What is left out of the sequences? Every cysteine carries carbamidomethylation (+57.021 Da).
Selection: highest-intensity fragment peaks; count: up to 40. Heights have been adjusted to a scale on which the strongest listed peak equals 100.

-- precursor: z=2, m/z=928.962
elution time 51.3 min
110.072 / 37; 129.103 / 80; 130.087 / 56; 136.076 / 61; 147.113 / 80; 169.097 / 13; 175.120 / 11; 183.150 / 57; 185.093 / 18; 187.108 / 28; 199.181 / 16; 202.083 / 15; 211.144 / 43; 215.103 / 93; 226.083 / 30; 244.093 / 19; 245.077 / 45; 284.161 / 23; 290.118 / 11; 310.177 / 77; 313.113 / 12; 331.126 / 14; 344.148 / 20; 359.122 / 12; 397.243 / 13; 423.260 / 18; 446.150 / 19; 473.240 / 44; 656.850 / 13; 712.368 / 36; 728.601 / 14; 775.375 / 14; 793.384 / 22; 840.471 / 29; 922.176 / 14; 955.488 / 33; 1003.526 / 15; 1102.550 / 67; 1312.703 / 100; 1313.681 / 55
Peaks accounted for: 147.113 is y1 +K | 310.177 is y2 +Y | 423.260 is y3 +L | 712.368 is y6 +TGM | 840.471 is y7 +K | 955.488 is y8 +D | 1102.550 is y9 +F | 1312.703 is y11 +PL | 656.850 is y11++ | 215.103 is b2 +VD | 344.148 is b3 +E | 129.103 is y1-H2O | 130.087 is y1-NH3 | 187.108 is a2 | 183.150 is PL-CO internal | 185.093 is SP internal | 202.083 is NS internal | 211.144 is PL internal | 226.083 is EN-H2O internal | 244.093 is EN internal | 245.077 is DE internal | 290.118 is TGM internal | 313.113 is ENS-H2O internal | 331.126 is ENS internal | 359.122 is DEN internal | 446.150 is DENS internal | 473.240 is PLFD internal | 136.076 is imm(Y)
Ranked matches:
1. VDENSPLFDKTGMLYK: 99%
Backbone bonds with an ion: 10 of 15
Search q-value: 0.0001
Order taken from the database: V1-D2, N4-S5, P6-L7, T11-M13

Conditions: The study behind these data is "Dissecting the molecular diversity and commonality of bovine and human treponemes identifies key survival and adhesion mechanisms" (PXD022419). Conditions of this sample: material: cell pellet. Peptides were produced with trypsin as the protease. The experiment used Q Exactive as its mass spectrometer.